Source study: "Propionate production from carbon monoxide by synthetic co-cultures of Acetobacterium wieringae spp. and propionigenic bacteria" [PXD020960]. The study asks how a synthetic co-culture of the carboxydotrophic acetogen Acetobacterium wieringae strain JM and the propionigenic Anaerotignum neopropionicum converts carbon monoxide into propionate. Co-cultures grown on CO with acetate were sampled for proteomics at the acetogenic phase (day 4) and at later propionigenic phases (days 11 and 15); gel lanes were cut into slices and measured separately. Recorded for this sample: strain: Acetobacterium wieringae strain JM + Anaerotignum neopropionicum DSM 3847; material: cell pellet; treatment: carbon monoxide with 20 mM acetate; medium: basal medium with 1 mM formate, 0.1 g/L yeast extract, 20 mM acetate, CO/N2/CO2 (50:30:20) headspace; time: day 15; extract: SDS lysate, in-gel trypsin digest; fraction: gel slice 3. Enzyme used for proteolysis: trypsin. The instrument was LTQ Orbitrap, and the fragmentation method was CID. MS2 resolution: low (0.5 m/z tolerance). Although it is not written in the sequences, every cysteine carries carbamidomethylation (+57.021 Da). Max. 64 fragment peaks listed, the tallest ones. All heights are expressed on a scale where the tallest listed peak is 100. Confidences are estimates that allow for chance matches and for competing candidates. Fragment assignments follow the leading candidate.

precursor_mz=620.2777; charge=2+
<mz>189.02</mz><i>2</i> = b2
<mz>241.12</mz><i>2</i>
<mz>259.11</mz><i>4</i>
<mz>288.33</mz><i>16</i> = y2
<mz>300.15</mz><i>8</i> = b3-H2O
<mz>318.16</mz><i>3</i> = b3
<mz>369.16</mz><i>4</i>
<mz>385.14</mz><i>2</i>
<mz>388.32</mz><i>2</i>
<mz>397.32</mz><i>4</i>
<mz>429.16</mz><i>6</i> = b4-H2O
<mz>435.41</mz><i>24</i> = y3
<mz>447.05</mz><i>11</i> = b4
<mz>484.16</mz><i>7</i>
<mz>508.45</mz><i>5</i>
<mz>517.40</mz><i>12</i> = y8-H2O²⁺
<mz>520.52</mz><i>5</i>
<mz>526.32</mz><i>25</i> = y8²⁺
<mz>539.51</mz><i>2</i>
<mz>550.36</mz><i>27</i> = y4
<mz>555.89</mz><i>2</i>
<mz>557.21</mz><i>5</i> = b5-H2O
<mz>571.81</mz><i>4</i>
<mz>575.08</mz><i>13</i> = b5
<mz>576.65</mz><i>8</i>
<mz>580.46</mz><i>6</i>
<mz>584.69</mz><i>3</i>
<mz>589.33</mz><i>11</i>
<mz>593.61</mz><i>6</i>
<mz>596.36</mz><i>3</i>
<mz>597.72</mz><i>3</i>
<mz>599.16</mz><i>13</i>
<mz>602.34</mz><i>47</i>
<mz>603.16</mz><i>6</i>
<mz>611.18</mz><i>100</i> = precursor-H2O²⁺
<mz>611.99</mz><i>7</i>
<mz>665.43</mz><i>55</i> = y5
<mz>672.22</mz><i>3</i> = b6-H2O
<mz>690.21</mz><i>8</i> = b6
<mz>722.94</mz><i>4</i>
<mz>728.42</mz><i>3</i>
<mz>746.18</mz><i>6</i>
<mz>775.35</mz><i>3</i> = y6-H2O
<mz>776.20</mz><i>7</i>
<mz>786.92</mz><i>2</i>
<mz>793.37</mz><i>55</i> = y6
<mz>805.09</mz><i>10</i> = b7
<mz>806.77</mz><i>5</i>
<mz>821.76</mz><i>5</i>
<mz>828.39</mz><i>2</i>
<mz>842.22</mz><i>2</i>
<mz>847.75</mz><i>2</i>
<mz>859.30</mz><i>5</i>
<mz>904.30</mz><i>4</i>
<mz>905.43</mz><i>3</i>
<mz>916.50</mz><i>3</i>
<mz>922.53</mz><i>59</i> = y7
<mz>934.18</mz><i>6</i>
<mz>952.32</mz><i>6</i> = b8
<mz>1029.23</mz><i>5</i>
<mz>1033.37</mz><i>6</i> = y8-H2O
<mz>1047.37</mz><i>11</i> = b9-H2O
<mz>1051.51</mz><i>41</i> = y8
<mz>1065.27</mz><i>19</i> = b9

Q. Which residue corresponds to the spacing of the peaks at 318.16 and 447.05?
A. Spacing 128.89 -> glutamate (E), residue mass 129.04.

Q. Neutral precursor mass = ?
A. Taking the proton mass 1.00728 off the m/z and then multiplying by 2 gives 1238.541 Da.

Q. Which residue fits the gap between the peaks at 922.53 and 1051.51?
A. Gap of 128.98 observed, consistent with residue mass 129.04 for glutamate (E).

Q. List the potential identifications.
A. STEEQDDFIR [high]

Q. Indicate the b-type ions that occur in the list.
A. b2, b3, b4, b5, b6, b7, b8 and b9.